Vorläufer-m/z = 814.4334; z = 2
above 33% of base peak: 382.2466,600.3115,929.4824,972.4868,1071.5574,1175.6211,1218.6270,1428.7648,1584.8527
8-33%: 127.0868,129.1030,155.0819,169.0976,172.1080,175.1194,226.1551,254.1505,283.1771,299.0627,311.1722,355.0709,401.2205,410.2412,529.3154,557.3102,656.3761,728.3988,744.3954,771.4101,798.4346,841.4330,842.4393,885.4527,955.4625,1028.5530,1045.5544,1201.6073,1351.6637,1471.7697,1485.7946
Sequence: VGPGVFVSNK[Carbamyl]PQAER [0.90]
Chemical formula: C71H114N22O22; Explained intensity: 65%; Bonds covered: 10 of 14; Neutral mass: 1626.852 Da
Fragment ions: 175.1194 y1 | 600.3115 y5 | 771.4101 y6 | 885.4527 y7 | 972.4868 y8 | 1071.5574 y9 | 1218.6270 y10 | 1471.7697 y13 | 254.1505 b3 | 311.1722 b4 | 410.2412 b5 | 557.3102 b6 | 656.3761 b7 | 1028.5530 b10 | 955.4625 y8-17 | 1201.6073 y10-17 | 129.1030 a2 | 226.1551 a3 | 283.1771 a4 | 382.2466 a5 | 529.3154 a6 | 127.0868 internal GP-28 | 155.0819 internal GP | 401.2205 internal PGVF

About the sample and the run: Species of origin: Enterobacter cloacae. Enzyme: trypsin. MS used: Q Exactive Plus. Where isotope peaks gave a fragment's charge, it was converted to its singly charged m/z.